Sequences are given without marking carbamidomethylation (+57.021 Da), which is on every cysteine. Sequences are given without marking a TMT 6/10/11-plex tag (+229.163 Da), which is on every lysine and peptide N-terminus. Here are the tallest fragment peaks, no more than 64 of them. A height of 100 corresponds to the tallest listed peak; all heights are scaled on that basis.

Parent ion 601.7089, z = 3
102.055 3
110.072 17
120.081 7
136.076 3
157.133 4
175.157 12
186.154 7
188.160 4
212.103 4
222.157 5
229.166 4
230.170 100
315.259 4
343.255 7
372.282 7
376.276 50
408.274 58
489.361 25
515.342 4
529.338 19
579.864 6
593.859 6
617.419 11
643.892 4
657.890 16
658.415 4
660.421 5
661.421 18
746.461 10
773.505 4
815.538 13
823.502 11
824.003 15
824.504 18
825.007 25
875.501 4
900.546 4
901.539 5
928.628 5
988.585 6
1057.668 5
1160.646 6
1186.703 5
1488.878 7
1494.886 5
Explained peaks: immonium E 102.055; whole tag 230.170; a1 315.259; b1 343.255; y1 376.276; b3^2 408.274; y2 489.361; b5^2 529.338; b6^2 593.859; y3 617.419; b7^2 657.890; y4 746.461; b3 815.538; y5 875.501; b4 928.628; y6 988.585; b5 1057.668; b6 1186.703
Interpretation: IKDLEEQLK (99%)
Formula: C73[13C]12H146N15[15N]3O23 | Calculated monoisotopic mass: 1802.1122 Da | Mass error: -4.1 ppm | Matched intensity: 62% | Bond coverage: 7 of 8 | From protein: Uncharacterized protein si:ch211-14a17.10 isoform X1 (si:ch211-14a17.10, A0AC58HQF3) | Protein positions: 600-608 | Species: Danio rerio | Measured neutral mass: 1802.105 Da

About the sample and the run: Taxonomy: Danio rerio. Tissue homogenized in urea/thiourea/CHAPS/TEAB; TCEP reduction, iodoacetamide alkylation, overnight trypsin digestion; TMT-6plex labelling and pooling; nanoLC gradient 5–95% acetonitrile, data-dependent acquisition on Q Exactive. Sample conditions: material: liver; time: 21 days exposure. The proteins were cleaved with trypsin. Note that the instrument was Q Exactive.